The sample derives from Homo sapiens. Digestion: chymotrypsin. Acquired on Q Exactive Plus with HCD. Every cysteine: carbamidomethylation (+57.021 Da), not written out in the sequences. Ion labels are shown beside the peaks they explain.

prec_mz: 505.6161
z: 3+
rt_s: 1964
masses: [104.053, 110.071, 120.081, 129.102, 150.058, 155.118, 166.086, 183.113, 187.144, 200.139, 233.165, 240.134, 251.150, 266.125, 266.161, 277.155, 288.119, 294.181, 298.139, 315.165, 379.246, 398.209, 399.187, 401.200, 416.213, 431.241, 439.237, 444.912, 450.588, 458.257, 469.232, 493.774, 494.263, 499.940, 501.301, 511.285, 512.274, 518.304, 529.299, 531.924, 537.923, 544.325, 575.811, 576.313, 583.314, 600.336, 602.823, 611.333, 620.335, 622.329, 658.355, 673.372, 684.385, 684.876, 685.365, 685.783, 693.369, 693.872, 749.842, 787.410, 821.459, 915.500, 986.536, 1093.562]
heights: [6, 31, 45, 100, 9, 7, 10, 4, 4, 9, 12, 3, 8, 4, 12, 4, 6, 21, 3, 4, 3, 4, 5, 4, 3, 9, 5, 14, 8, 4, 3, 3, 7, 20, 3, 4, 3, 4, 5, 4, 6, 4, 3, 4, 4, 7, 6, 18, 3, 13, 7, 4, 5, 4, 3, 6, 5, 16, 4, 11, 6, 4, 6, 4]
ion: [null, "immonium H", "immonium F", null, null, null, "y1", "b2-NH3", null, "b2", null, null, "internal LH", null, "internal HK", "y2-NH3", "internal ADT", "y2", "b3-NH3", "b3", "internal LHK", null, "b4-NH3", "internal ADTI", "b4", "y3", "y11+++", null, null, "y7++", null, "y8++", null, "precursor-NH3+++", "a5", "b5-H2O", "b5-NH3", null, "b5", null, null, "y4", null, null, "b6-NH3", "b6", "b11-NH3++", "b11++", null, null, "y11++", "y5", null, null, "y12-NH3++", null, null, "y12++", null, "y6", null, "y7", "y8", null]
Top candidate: KADTIAKNELHKF
ID confidence: secure, 99%
Formula: C68H111N19O20
Monoisotopic mass: 1513.8253 Da
Error: +0.8 ppm
Share of listed intensity explained: 56%
Backbone bonds with an ion: 12 of 12
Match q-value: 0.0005
Protein's organism: Homo sapiens
Precursor neutral mass: 1513.826 Da
Residues the ladder does not order: none